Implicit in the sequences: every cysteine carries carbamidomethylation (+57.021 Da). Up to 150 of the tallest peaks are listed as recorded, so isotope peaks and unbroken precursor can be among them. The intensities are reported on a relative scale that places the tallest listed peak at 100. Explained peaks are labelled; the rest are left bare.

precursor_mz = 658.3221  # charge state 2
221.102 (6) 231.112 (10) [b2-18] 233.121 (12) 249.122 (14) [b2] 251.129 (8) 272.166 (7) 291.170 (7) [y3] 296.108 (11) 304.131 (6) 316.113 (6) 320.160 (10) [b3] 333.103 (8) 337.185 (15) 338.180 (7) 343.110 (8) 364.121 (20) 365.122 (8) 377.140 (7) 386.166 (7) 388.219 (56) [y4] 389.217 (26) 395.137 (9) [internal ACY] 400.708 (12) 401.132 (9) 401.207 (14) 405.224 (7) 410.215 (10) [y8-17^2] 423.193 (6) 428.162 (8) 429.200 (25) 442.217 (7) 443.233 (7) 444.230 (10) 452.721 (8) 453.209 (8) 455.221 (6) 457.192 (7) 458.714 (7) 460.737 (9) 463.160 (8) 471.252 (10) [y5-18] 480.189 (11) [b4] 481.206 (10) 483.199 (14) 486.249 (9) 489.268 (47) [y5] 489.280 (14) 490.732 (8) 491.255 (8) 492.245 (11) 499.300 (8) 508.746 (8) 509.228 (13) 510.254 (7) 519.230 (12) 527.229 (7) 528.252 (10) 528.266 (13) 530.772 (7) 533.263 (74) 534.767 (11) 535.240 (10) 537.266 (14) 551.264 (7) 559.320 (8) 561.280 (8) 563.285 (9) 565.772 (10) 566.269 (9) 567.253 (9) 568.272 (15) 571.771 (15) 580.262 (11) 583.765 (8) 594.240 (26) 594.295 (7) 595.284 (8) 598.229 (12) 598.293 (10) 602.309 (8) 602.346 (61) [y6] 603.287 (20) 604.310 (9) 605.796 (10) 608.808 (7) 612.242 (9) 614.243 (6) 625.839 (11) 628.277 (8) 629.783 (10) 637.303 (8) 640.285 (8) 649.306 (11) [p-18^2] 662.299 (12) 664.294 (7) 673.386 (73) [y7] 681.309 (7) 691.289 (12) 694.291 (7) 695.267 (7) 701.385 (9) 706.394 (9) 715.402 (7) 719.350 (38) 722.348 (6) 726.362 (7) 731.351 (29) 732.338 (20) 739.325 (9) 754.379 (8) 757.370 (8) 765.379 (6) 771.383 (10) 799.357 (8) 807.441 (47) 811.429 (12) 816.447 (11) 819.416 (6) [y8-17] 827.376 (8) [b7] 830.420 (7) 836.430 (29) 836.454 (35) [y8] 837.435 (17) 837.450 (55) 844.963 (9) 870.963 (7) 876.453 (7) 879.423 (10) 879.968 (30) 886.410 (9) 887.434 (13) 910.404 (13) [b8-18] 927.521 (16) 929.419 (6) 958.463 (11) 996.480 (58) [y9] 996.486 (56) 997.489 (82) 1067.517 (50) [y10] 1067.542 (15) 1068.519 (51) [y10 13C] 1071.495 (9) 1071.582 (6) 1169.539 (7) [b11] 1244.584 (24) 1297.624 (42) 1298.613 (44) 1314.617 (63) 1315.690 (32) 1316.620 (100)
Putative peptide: FTACYALTPSGK (0.99)
Matched intensity: 23%; Bond coverage: 9 of 11; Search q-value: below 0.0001; Protein: Beta-lactamase family protein (CCNA_03294, A0A0H3CB89); Organism: Caulobacter vibrioides; Precursor neutral mass: 1314.630 Da; Order not fixed by the main ion series: F1-T2, S10-G11

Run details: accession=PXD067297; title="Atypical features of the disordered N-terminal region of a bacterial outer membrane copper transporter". Taxon: Caulobacter vibrioides NA1000. Experimental condition: strain: NA1000; medium: PYE. Protein cleavage by trypsin. The data come from timsTOF Pro.